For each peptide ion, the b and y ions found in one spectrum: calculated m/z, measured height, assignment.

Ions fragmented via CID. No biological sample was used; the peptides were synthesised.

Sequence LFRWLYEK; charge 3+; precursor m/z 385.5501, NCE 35
1) 147.113	2 [y1]
2) 220.113	2 [y3^2+]
3) 261.160	4 [b2]
4) 276.155	3 [y2]
5) 302.174	4 [b4^2+]
6) 358.716	11 [b5^2+]
7) 417.261	1 [b3]
8) 439.219	29 [y3]
9) 440.247	6 [b6^2+]
10) 447.745	71 [y6^2+]
11) 504.769	2 [b7^2+]
12) 521.279	100 [y7^2+]
13) 552.303	3 [y4]
14) 603.340	4 [b4]
15) 716.424	2 [b5]

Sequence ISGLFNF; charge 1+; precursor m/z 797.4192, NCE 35
1) 258.145	18 [b3]
2) 280.129	5 [y2]
3) 371.229	20 [b4]
4) 427.198	55 [y3]
5) 518.297	100 [b5]
6) 540.282	8 [y4]
7) 597.303	62 [y5]
8) 632.340	92 [b6]
9) 684.335	43 [y6]

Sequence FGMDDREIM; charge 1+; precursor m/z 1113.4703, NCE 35
1) 451.165	3 [b4]
2) 548.286	60 [y4]
3) 566.192	3 [b5]
4) 663.313	100 [y5]
5) 722.293	18 [b6]
6) 778.340	6 [y6]
7) 851.335	26 [b7]
8) 909.380	3 [y7]
9) 964.419	30 [b8]
10) 966.402	3 [y8]